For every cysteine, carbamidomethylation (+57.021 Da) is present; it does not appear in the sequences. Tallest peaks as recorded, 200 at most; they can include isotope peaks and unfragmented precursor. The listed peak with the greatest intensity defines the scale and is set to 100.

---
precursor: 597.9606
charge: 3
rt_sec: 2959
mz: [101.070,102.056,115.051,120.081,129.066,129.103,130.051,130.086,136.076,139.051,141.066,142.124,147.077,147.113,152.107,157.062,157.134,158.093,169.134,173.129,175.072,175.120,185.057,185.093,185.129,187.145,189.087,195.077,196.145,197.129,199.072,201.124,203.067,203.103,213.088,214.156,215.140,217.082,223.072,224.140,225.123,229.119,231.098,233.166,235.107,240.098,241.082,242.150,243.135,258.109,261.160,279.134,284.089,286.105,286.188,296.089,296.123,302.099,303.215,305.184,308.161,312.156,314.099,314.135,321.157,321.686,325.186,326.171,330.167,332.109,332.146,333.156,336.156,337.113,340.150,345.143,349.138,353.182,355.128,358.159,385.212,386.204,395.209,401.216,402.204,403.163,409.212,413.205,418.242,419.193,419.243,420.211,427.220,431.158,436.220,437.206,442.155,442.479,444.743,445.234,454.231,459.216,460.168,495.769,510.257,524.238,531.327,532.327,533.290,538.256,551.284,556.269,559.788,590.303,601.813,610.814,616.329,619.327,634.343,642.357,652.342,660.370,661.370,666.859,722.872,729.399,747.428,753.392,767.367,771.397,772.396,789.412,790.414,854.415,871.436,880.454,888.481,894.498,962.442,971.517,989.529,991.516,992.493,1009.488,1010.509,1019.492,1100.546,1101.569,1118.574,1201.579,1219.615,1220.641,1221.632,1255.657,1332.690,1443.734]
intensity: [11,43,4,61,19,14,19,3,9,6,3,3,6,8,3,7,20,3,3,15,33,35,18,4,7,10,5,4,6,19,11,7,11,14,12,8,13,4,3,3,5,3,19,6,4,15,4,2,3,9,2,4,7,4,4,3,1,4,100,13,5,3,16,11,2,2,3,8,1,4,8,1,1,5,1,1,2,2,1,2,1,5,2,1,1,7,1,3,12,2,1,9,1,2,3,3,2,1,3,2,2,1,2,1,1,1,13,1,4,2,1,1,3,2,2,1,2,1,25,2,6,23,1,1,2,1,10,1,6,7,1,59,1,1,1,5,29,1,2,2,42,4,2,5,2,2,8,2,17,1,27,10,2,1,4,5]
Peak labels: 101.070 imm. Q, 102.056 imm. E, 158.093 y1-NH3, 173.129 internal TV-CO, 175.072 a2, 175.120 y1, 185.057 b2-H2O, 187.145 internal LT-CO, 189.087 internal SE-CO, 197.129 internal LT-H2O, 199.072 internal SE-H2O, 201.124 internal TV, 203.067 b2, 203.103 internal TE-CO, 213.088 internal TE-H2O, 214.156 internal QL-CO, 215.140 internal LT, 217.082 internal SE, 225.123 internal EI-H2O, 229.119 internal VE, 231.098 internal TE, 240.098 internal EQ-H2O, 242.150 internal QL, 243.135 internal EI, 258.109 internal EQ, 286.188 y2-NH3, 303.215 y2, 312.156 internal ETV-H2O, 314.099 b3-H2O, 314.135 internal TET-H2O, 321.686 y5-H2O(2+), 330.167 internal ETV, 332.109 b3, 332.146 internal TET, 340.150 internal VEE-H2O, 345.143 internal SEQ, 358.159 internal VEE, 386.204 y6-H2O(2+), 395.209 y6(2+), 401.216 y3-NH3, 418.242 y3, 419.243 y3+i, 442.155 b4-H2O, 444.743 y7(2+), 460.168 b4, 531.327 y4, 532.327 y4+i, 559.788 y9(2+), 642.357 y5-H2O, 660.370 y5, 661.370 y5+i, 666.859 y11(2+), 771.397 y6-H2O, 772.396 y6-H2O+i, 789.412 y6, 790.414 y6+i, 888.481 y7, 971.517 y8-H2O, 989.529 y8, 1118.574 y9, 1219.615 y10, 1443.734 y12-NH3
Suggested sequence: DSEQLTETVEEIDKR, very strong, 99%
Molecular formula: C73H122N20O32
Bond coverage: 13 of 14
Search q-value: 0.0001
Stretches of unproven order: D1-S2
Apparently also in the isolation window: EGDFITLDGTK/2 at m/z 598.30, with 147.113 y1, 302.099 b3, 305.184 y3, 420.211 y4, 634.343 y6, 747.428 y7, 894.498 y8

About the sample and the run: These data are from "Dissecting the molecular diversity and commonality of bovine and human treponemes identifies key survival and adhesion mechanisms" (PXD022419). The sample: organism: Treponema sp. T19; material: cell pellet. Enzyme used for proteolysis: trypsin. The mass spectrometer used for acquisition was Q Exactive.